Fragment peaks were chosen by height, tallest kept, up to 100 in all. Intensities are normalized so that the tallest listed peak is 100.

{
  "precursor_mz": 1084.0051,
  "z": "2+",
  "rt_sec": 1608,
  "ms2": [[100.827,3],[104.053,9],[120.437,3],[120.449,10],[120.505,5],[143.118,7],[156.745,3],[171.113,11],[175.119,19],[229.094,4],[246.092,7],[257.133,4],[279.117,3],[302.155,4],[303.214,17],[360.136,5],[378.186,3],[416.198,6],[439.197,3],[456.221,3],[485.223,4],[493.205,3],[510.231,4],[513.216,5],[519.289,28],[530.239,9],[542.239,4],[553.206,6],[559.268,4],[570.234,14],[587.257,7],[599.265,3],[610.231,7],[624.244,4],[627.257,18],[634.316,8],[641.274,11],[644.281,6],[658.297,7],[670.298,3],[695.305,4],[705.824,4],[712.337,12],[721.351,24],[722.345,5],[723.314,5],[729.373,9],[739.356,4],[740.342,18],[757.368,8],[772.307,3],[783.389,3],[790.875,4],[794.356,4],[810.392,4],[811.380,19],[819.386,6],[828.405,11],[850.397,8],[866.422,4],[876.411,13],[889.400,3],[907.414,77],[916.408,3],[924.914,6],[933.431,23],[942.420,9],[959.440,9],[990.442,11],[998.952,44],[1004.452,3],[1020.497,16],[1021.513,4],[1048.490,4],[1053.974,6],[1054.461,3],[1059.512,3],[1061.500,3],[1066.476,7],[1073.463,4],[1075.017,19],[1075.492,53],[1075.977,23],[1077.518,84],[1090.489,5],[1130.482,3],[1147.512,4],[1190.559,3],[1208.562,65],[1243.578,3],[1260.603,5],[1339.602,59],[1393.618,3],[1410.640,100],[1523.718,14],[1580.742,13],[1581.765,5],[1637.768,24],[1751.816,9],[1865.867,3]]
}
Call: AVMNNGGIAMMGIGESDSEKR
ID confidence: secure, 99%
Next best: none close
Chemical formula: C86H147N27O32S3
Theoretical neutral mass: 2165.9868 Da
Precursor mass error: +4.1 ppm
Matched intensity: 83%
Bonds covered: 19 of 20
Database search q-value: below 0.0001
Assigned peaks:
m/z 104.053: imm. M
m/z 143.118: a2
m/z 171.113: b2
m/z 175.119: y1
m/z 229.094: NN internal
m/z 246.092: MN internal
m/z 302.155: b3
m/z 303.214: y2
m/z 360.136: MNN internal
m/z 416.198: b4
m/z 513.216: b5-NH3
m/z 519.289: y4
m/z 530.239: b5
m/z 559.268: a6
m/z 570.234: b6-NH3
m/z 587.257: b6
m/z 627.257: b7-NH3
m/z 634.316: y5
m/z 644.281: b7
m/z 670.298: y12(2+)
m/z 705.824: y13(2+)
m/z 721.351: y6
m/z 729.373: a8
m/z 739.356: b8-H2O
m/z 740.342: b8-NH3
m/z 757.368: b8
m/z 790.875: y15(2+)
m/z 810.392: b9-H2O
m/z 811.380: b9-NH3
m/z 819.386: y16(2+)
m/z 828.405: b9
m/z 850.397: y7
m/z 876.411: y17(2+)
m/z 889.400: y8-H2O
m/z 907.414: y8
m/z 924.914: y18-NH3(2+)
m/z 933.431: y18(2+)
m/z 942.420: b10-NH3
m/z 959.440: b10
m/z 990.442: y19-NH3(2+)
m/z 998.952: y19(2+)
m/z 1020.497: y9
m/z 1048.490: y20(2+)
m/z 1059.512: y10-H2O
m/z 1073.463: b11-NH3
m/z 1075.492: p-NH3(2+)
m/z 1077.518: y10
m/z 1090.489: b11
m/z 1130.482: b12-NH3
m/z 1147.512: b12
m/z 1190.559: y11-H2O
m/z 1208.562: y11
m/z 1243.578: b13-NH3
m/z 1260.603: b13
m/z 1339.602: y12
m/z 1393.618: y13-NH3
m/z 1410.640: y13
m/z 1523.718: y14
m/z 1580.742: y15
m/z 1637.768: y16
m/z 1751.816: y17
m/z 1865.867: y18

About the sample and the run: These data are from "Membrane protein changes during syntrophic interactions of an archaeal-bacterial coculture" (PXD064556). Organisms in this study: Nitratidesulfovibrio vulgaris str. Hildenborough and Methanococcus maripaludis S2. Sample conditions: treatment: monoculture; material: whole cells; medium: CCMA medium, anaerobic, 37 °C; time: stationary phase. Peptides were generated by digestion with trypsin. Instrument: Orbitrap Exploris 480, HCD.